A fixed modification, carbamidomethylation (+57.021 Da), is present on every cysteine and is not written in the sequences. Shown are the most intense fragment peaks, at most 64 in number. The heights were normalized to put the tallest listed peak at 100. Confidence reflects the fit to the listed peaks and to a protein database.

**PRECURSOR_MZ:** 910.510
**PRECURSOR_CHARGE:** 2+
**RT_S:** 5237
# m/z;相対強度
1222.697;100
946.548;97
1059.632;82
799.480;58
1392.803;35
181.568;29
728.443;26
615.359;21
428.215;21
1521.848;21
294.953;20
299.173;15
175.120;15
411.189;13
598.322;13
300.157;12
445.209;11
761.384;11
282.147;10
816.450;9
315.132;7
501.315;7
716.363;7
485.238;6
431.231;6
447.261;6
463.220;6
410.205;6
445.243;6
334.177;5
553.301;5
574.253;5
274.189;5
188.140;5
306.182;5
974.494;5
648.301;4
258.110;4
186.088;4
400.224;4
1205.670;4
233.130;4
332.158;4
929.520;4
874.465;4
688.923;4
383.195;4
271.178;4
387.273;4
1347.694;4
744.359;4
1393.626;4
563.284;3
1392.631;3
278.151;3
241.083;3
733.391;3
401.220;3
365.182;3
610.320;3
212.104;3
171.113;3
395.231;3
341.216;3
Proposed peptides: {"LGQEK(+42.01)YLFALNNLVR": "99%"}
Modified residues: acetylation on K5; Formula: C84H134N22O23; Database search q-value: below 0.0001; Protein's organism: Saccharomyces cerevisiae; Precursor neutral mass: 1819.005 Da; Order not fixed by the main ion series: L1-G2
What each peak is: 171.113 b2, 175.120 y1, 186.088 GQ internal, 258.110 QE internal, 271.178 a3, 274.189 y2, 282.147 b3-17, 299.173 b3, 300.157 EK(+42.01) internal, 306.182 K(+42.01)Y-28 internal, 315.132 GQE internal, 334.177 K(+42.01)Y internal, 387.273 y3, 400.224 a4, 410.205 b4-18, 411.189 b4-17, 428.215 b4, 445.209 EK(+42.01)Y-18 internal, 447.261 K(+42.01)YL internal, 463.220 EK(+42.01)Y internal, 485.238 GQEK(+42.01) internal, 501.315 y4, 598.322 b5, 615.359 y5, 728.443 y6, 733.391 a6, 744.359 b6-17, 761.384 b6, 799.480 y7, 816.450 y13-18^2, 874.465 b7, 929.520 y8-17, 946.548 y8, 1059.632 y9, 1205.670 b10, 1222.697 y10, 1392.803 y11, 1521.848 y12

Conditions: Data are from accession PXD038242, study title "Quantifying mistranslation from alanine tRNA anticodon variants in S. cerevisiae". Biological source: Saccharomyces cerevisiae. Experimental condition: material: cells; medium: medium lacking leucine and uracil. Digestion of the proteins employed trypsin. Acquired on Orbitrap Eclipse with HCD.